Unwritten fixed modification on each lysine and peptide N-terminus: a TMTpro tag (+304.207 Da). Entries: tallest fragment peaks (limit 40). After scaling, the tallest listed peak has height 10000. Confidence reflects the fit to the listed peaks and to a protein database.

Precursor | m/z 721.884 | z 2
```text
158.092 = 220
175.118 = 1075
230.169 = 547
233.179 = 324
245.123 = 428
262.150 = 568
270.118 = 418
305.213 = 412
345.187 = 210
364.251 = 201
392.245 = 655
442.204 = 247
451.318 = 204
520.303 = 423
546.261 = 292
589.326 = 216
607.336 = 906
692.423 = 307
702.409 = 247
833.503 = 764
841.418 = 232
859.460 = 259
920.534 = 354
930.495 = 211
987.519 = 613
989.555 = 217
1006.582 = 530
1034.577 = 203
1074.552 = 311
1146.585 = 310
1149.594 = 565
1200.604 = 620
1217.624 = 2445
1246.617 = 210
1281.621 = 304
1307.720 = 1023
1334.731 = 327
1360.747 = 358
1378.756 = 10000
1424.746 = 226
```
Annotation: y1-NH3 at 158.092, y1 at 175.118, y2-NH3 at 245.123, y2 at 262.150, tag ion at 305.213, y3-CH4SO at 345.187, a1 at 364.251, b1 at 392.245, b3 at 520.303, y5-CH4SO at 546.261, b4-H2O at 589.326, b4 at 607.336, b5-H2O at 702.409, b6 at 833.503, y8-CH4SO at 859.460, b7 at 920.534, y9-CH4SO at 930.495, y10-CH4SO at 987.519, a8 at 1006.582, b8 at 1034.577
Leading candidate: SGASLLSNM[Oxidation]SR [confident, 99%]
Mods: oxidation on M9
Chemical formula: C52[13C]7H104N16[15N]2O21S
Bonds covered: 8 of 10
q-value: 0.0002
Organism: Mus musculus
Measured neutral mass: 1441.753 Da
Residues the ladder does not order: G2-A3

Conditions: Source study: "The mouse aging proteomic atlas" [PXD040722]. The sample material stems from Mus musculus. Recorded for this sample: strain: C57BL/6J; genotype: wild type; mixed in run: ages 6, 15, 24 and 30 months. Digestion of the proteins employed trypsin. Measurements were performed with Orbitrap Fusion Lumos as the instrument.